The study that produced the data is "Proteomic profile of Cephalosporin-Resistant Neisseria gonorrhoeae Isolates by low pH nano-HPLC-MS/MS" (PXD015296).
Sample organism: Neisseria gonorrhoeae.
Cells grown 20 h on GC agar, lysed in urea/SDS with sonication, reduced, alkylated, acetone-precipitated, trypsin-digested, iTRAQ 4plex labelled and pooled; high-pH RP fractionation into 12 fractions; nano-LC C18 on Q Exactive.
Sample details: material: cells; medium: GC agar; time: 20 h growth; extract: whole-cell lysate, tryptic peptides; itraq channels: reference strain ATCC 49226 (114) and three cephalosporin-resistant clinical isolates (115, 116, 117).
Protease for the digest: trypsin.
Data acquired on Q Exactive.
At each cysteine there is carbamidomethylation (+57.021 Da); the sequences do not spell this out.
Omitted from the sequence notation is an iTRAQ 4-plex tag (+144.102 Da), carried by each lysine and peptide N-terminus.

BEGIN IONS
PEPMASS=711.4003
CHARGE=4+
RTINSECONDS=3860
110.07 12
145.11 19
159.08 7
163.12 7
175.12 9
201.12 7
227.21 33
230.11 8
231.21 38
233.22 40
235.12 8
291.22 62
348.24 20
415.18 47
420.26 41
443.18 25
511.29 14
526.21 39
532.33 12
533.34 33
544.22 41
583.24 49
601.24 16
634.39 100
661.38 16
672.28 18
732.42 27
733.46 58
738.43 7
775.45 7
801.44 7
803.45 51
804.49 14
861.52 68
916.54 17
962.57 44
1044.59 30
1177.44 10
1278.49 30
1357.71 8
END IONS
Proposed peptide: KDEAALQLAGNTPHTAVVNLYGK
Reliability: 90%
Intensity explained: 27%; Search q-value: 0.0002; From protein: Protease (sppA, A0A1D3JAA6); Organism: Neisseria gonorrhoeae; Order not fixed by the main ion series: K1-D2, L8-V18, N19-L20
Matched peaks: 291.22 -> y1, 803.45 -> b5, 1044.59 -> b7, 732.42 -> b4, 348.24 -> y2, 145.11 -> intact tag, 916.54 -> b6, 661.38 -> b3, 511.29 -> y3, 110.07 -> imm. H, 532.33 -> b2, 775.45 -> a5, 738.43 -> y5